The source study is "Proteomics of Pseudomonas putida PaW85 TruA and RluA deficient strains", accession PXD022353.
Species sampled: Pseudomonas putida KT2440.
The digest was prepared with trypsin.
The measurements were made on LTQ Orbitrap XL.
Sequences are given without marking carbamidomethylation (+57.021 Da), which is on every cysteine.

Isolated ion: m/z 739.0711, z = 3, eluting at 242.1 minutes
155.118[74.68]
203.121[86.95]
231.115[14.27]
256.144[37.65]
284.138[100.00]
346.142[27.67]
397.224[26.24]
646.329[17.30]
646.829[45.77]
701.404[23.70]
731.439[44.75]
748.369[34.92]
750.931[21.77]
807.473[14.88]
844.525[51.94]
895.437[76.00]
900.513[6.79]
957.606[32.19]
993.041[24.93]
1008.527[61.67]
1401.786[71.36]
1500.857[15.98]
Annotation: 731.439 (y6), 844.525 (y7), 957.606 (y8), 1401.786 (y12), 701.404 (y12++), 1500.857 (y13), 750.931 (y13++), 807.473 (y14++), 993.041 (y18++), 231.115 (b2), 346.142 (b3), 203.121 (a2)
Ranking:
#1 VMDAGQLVSDELIISLVKER: 90%
PTMs: none | Explained intensity: 47% | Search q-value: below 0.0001 | Species: Pseudomonas putida | Measured neutral mass: 2214.191 Da